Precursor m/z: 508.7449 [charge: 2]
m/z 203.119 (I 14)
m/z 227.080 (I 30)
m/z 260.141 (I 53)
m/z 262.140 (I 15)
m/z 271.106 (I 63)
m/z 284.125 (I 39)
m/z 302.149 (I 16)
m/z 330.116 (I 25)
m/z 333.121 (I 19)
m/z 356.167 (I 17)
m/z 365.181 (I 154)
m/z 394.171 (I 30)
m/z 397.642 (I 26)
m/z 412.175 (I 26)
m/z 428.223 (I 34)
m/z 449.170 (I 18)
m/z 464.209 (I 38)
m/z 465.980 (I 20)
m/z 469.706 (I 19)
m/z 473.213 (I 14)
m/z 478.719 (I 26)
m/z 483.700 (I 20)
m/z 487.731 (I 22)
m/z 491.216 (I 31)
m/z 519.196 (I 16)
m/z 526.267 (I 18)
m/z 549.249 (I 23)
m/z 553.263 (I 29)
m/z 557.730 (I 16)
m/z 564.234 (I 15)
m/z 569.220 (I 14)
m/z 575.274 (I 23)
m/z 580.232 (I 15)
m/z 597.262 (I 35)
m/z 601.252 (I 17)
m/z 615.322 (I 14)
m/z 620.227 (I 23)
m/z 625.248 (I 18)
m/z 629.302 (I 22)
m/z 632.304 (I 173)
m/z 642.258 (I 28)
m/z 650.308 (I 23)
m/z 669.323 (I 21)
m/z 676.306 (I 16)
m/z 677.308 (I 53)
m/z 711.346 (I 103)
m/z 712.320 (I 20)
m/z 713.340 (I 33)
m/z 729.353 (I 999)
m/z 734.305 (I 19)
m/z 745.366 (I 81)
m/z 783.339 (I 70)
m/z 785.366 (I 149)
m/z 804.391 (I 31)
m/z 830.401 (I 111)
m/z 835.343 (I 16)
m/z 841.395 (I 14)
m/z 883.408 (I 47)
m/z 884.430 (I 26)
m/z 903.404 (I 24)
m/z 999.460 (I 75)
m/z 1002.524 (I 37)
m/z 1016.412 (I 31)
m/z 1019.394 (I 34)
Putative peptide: WTPGEQNGK
Reliability: 99%
Modifications: none
Molecular formula: C44H65N13O15
Monoisotopic mass: 1015.4723 Da
Neutral mass: 1015.475 Da
Order not shown by the fragments: E5-K9
Peak labels:
m/z 203.119 (I 14) = unassigned
m/z 227.080 (I 30) = unassigned
m/z 260.141 (I 53) = a2
m/z 262.140 (I 15) = unassigned
m/z 271.106 (I 63) = unassigned
m/z 284.125 (I 39) = PGE internal
m/z 302.149 (I 16) = unassigned
m/z 330.116 (I 25) = unassigned
m/z 333.121 (I 19) = unassigned
m/z 356.167 (I 17) = unassigned
m/z 365.181 (I 154) = y7++
m/z 394.171 (I 30) = unassigned
m/z 397.642 (I 26) = unassigned
m/z 412.175 (I 26) = unassigned
m/z 428.223 (I 34) = y4-H2O
m/z 449.170 (I 18) = unassigned
m/z 464.209 (I 38) = unassigned
m/z 465.980 (I 20) = unassigned
m/z 469.706 (I 19) = unassigned
m/z 473.213 (I 14) = unassigned
m/z 478.719 (I 26) = unassigned
m/z 483.700 (I 20) = unassigned
m/z 487.731 (I 22) = unassigned
m/z 491.216 (I 31) = unassigned
m/z 519.196 (I 16) = unassigned
m/z 526.267 (I 18) = unassigned
m/z 549.249 (I 23) = unassigned
m/z 553.263 (I 29) = unassigned
m/z 557.730 (I 16) = unassigned
m/z 564.234 (I 15) = unassigned
m/z 569.220 (I 14) = unassigned
m/z 575.274 (I 23) = y5
m/z 580.232 (I 15) = unassigned
m/z 597.262 (I 35) = unassigned
m/z 601.252 (I 17) = unassigned
m/z 615.322 (I 14) = unassigned
m/z 620.227 (I 23) = unassigned
m/z 625.248 (I 18) = unassigned
m/z 629.302 (I 22) = unassigned
m/z 632.304 (I 173) = y6
m/z 642.258 (I 28) = unassigned
m/z 650.308 (I 23) = unassigned
m/z 669.323 (I 21) = unassigned
m/z 676.306 (I 16) = unassigned
m/z 677.308 (I 53) = unassigned
m/z 711.346 (I 103) = y7-H2O
m/z 712.320 (I 20) = y7-NH3
m/z 713.340 (I 33) = unassigned
m/z 729.353 (I 999) = y7
m/z 734.305 (I 19) = unassigned
m/z 745.366 (I 81) = unassigned
m/z 783.339 (I 70) = unassigned
m/z 785.366 (I 149) = unassigned
m/z 804.391 (I 31) = unassigned
m/z 830.401 (I 111) = y8
m/z 835.343 (I 16) = unassigned
m/z 841.395 (I 14) = unassigned
m/z 883.408 (I 47) = unassigned
m/z 884.430 (I 26) = unassigned
m/z 903.404 (I 24) = unassigned
m/z 999.460 (I 75) = unassigned
m/z 1002.524 (I 37) = unassigned
m/z 1016.412 (I 31) = unassigned
m/z 1019.394 (I 34) = unassigned

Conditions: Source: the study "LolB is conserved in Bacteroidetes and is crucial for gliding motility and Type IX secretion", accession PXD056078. The sample material stems from Flavobacterium johnsoniae. Cleavage enzyme: trypsin. MS used: timsTOF Pro.